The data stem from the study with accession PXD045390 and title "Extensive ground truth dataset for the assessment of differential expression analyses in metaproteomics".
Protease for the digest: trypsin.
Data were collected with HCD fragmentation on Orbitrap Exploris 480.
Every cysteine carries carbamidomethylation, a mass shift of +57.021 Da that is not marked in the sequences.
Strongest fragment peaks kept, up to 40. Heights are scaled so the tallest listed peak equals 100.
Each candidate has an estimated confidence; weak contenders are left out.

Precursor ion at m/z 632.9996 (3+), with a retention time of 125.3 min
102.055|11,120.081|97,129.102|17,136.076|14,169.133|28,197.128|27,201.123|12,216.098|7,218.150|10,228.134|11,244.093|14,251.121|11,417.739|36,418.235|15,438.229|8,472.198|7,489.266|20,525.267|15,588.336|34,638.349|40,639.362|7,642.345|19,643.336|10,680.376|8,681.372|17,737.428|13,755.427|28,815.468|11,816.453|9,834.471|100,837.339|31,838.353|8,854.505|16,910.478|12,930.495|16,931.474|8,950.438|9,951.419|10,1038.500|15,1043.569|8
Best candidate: MFSQVEDLLPVISFGSK - secure
Mods: none; Matched intensity: 66%; Bond coverage: 8 of 16; Neutral mass: 1895.977 Da; Order not shown by the fragments: M1-E6, F14-K17
Peaks accounted for: 834.471 = y8, 120.081 = imm F, 638.349 = y6, 417.739 = y8(2+), 588.336 = y11(2+), 837.339 = b7, 169.133 = int PV-28, 197.128 = int PV, 129.102 = y1-18, 525.267 = y5, 737.428 = y7, 201.123 = int IS, 102.055 = imm E, 251.121 = a2, 228.134 = int QV, 816.453 = y8-18, 950.438 = b8, 438.229 = y4, 216.098 = int SQ